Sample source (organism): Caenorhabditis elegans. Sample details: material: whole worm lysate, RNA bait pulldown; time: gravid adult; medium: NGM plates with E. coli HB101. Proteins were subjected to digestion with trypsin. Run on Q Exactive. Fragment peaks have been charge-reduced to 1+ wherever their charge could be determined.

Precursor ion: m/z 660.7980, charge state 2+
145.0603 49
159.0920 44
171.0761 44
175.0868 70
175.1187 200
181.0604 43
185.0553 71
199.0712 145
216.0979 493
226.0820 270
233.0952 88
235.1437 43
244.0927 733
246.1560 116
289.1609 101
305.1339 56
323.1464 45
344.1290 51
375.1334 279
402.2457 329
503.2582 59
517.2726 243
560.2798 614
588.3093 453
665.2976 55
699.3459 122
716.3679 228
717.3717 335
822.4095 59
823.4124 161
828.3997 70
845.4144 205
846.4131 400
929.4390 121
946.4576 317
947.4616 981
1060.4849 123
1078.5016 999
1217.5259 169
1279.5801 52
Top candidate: NEMTEQADLNR (confidence 99%)
Mods: none; Chemical formula: C51H85N17O22S; Calculated mass: 1319.5776 Da; Bond coverage: 9 of 10; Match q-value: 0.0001; From protein: Bms1-type G domain-containing protein (CELE_Y61A9LA.10, Q9N306); Protein positions: 627-637
Assignments:
145.0603 49 ?
159.0920 44 ?
171.0761 44 ?
175.0868 70 ?
175.1187 200 y1
181.0604 43 ?
185.0553 71 ?
199.0712 145 ?
216.0979 493 a2
226.0820 270 b2-H2O
233.0952 88 int(MT)
235.1437 43 ?
244.0927 733 b2
246.1560 116 ?
289.1609 101 y2
305.1339 56 ?
323.1464 45 ?
344.1290 51 ?
375.1334 279 b3
402.2457 329 y3
503.2582 59 ?
517.2726 243 y4
560.2798 614 ?
588.3093 453 y5
665.2976 55 ?
699.3459 122 y6-NH3
716.3679 228 y6
717.3717 335 ?
822.4095 59 ?
823.4124 161 ?
828.3997 70 ?
845.4144 205 y7
846.4131 400 ?
929.4390 121 y8-NH3
946.4576 317 y8
947.4616 981 ?
1060.4849 123 ?
1078.5016 999 ?
1217.5259 169 ?
1279.5801 52 ?